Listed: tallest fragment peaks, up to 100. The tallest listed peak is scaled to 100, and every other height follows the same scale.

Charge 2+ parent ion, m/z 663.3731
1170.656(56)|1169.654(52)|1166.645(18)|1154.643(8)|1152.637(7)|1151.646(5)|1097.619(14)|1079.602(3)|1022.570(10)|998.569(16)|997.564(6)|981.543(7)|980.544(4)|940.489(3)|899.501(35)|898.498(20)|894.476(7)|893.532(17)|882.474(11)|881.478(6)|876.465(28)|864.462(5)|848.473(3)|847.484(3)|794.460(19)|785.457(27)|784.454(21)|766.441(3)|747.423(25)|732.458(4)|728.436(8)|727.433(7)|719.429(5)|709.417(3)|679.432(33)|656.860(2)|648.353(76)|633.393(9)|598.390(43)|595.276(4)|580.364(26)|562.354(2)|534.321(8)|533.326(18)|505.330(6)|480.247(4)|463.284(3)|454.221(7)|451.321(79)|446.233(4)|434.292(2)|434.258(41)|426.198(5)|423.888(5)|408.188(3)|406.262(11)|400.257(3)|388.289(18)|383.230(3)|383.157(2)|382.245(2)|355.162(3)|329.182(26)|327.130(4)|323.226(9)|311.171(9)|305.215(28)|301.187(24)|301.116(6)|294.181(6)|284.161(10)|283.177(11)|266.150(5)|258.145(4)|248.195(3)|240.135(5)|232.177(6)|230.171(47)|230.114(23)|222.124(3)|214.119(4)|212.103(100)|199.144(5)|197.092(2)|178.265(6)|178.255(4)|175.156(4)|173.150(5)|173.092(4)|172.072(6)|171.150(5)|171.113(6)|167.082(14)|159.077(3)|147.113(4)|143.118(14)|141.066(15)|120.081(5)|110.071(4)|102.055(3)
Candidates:
1) GTAVVNGEFK(+304.21): high, 99%
Elemental formula: C53[13C]7H97N13[15N]2O18 | Monoisotopic mass: 1324.7312 Da | Explained intensity: 33% | Bond coverage: 8 of 9 | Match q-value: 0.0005 | Precursor neutral mass: 1324.732 Da
Labelled peaks: [(102.055, "E immonium"), (120.081, "F immonium"), (141.066, "b2-H2O"), (159.077, "b2"), (212.103, "b3-H2O"), (230.114, "b3"), (301.116, "NGE internal"), (301.187, "a4"), (305.215, "cleaved tag"), (311.171, "b4-H2O"), (329.182, "b4"), (434.292, "y1-NH3"), (451.321, "y1"), (598.390, "y2"), (709.417, "y3-H2O"), (727.433, "y3"), (766.441, "y4-H2O"), (784.454, "y4"), (881.478, "y5-NH3"), (898.498, "y5"), (980.544, "y6-NH3"), (997.564, "y6"), (1079.602, "y7-NH3")]

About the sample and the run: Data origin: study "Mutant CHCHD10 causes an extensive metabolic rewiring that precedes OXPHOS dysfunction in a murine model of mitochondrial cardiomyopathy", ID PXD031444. The sample was obtained from Mus musculus. Conditions of this sample: material: heart. The protease here was trypsin. Spectra were recorded on Orbitrap Fusion Lumos using HCD fragmentation.